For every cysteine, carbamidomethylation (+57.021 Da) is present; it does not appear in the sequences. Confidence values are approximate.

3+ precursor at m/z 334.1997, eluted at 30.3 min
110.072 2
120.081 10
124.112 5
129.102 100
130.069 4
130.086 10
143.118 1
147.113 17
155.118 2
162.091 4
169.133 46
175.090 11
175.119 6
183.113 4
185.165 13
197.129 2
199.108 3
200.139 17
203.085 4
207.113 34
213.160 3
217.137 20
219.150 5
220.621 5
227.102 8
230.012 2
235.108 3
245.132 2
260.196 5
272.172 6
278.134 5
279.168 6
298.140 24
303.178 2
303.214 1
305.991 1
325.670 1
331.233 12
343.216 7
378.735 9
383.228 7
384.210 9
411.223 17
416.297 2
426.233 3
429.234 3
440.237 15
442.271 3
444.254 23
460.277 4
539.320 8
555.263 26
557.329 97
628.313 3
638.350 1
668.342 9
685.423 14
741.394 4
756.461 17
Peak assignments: 147.113: y1 +K, 260.196: y2 +L, 331.233: y3 +A, 460.277: y4 +E, 557.329: y5 +P, 279.168: y5(2+), 685.423: y6 +K, 343.216: y6(2+), 756.461: y7 +A, 378.735: y7(2+), 444.254: y8(2+) +M, 245.132: b2 +LM, 741.394: b7, 129.102: y1-H2O, 130.086: y1-NH3, 539.320: y5-H2O, 217.137: a2, 298.140: PEA internal, 411.223: PEAL internal, 426.233: AKPE internal
Sequence: LMAKPEALK, 0.99
Chemical formula: C45H81N11O12S
Precursor mass error: -1.4 ppm
Matched intensity: 58%
From protein: MICAL-like protein 2 (MICALL2, Q8IY33)
Protein positions: 821-829
Observed mass: 999.577 Da
Stretches of unproven order: none

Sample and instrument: The sample is from Homo sapiens. Enzyme: trypsin. Fragmented using HCD.